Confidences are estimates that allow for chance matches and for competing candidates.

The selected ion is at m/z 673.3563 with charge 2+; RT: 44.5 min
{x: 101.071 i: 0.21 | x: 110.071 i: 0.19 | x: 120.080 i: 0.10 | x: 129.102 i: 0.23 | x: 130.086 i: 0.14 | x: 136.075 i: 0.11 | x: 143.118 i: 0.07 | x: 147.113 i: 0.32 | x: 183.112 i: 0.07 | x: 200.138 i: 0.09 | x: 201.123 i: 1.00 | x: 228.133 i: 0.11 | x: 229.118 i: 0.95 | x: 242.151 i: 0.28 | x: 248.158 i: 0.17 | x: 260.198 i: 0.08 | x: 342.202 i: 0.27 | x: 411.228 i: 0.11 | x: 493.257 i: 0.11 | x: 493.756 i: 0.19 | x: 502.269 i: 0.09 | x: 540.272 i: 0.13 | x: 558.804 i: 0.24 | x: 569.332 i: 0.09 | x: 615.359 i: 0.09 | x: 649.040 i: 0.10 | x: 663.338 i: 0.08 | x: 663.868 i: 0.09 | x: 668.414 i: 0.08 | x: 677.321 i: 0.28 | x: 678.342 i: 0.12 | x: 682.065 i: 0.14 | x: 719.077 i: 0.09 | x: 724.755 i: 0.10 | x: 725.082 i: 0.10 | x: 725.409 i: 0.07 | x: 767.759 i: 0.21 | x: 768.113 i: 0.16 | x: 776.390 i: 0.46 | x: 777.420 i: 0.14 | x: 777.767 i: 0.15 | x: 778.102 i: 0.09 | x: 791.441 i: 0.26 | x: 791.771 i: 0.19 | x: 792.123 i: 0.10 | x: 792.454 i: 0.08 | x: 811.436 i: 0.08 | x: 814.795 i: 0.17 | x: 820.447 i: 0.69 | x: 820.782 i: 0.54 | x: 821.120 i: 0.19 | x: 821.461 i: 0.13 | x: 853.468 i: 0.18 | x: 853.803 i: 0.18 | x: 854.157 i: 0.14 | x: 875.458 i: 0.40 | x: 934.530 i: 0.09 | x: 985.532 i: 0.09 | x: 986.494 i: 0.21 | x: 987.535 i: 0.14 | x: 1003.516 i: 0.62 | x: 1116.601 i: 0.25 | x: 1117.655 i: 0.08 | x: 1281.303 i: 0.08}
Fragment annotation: 147.113 -> y1 +K; 248.158 -> y2 +T; 411.228 -> y3 +Y; 540.272 -> y4 +E; 677.321 -> y5 +H; 776.390 -> y6 +V; 875.458 -> y7 +V; 1003.516 -> y8 +Q; 502.269 -> y8++; 1116.601 -> y9 +I; 558.804 -> y9++; 615.359 -> y10++ +L; 229.118 -> b2 +DL; 342.202 -> b3 +I; 569.332 -> b5 +QV; 129.102 -> y1-H2O; 130.086 -> y1-NH3; 986.494 -> y8-NH3; 493.257 -> y8-H2O++; 493.756 -> y8-NH3++; 201.123 -> a2; 663.868 -> precursor-H2O++; 200.138 -> internal QV-CO; 228.133 -> internal QV; 242.151 -> internal IQ; 101.071 -> immonium Q; 110.071 -> immonium H; 136.075 -> immonium Y
Proposed peptide: DLIQVVHEYTK picked at isotope +1
Estimated confidence: 90%
PTMs: none
Bond coverage: 10 of 10
Protein's organism: Homo sapiens
Order not shown by the fragments: none

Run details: The biological material was derived from Homo sapiens. Peptides were produced with trypsin as the protease. Fragmentation technique: HCD.